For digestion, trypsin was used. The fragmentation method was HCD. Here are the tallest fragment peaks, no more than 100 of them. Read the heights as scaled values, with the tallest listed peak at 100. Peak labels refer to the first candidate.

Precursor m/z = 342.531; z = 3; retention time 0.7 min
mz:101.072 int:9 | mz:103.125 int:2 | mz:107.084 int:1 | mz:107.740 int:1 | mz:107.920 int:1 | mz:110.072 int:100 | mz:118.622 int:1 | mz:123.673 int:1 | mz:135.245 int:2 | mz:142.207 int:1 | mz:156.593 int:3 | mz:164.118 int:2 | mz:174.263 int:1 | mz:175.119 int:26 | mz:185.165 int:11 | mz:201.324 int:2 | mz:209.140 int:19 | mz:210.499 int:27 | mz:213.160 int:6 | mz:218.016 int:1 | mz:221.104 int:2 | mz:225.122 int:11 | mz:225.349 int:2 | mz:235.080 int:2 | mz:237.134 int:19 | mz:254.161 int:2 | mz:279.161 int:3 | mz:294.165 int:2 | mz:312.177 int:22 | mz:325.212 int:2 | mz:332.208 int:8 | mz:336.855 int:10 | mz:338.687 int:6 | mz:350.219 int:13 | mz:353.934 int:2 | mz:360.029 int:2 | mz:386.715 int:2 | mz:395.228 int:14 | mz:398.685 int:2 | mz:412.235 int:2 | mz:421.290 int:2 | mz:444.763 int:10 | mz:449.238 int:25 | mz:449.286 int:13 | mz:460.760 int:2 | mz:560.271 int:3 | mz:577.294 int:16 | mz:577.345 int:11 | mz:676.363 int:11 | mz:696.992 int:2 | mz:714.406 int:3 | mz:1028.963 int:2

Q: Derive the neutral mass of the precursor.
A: From (m/z − 1.00728) × 3 we get 1024.571 Da.

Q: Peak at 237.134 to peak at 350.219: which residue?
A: Measured gap 113.085 versus residue mass 113.084: a match to leucine or isoleucine (L/I).

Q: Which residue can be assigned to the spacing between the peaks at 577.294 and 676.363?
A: Peak-to-peak difference 99.069; matches valine (V), residue mass 99.068.

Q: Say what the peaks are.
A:
imm Q: 101.072
imm H: 110.072
y_2^2: 156.593
y_1: 175.119
internal VL-28: 185.165
a_2: 209.140
internal VL: 213.160
y_3^2: 225.122
b_2: 237.134
y_2: 312.177
b_3-18: 332.208
prec-17^3: 336.855
y_5^2: 338.687
b_3: 350.219
y_6-17^2: 386.715
y_6^2: 395.228
a_4: 421.290
y_7^2: 444.763
y_3: 449.238
b_4: 449.286
y_4-17: 560.271
y_4: 577.294
b_5: 577.345
y_5: 676.363
b_6: 714.406

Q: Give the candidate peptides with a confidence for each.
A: HVLVQHHR
Probability correct: 99%

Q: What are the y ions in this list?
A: y1, y2, y3, y4, y5, y6 and y7.

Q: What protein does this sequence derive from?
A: Zinc finger protein 772 (ZNF772, Q68DY9), residues 447 to 454.

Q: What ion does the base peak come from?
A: The peak at m/z 110.072 belongs to imm H, i.e. the immonium ion of histidine.

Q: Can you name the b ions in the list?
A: b2, b3, b4, b5 and b6.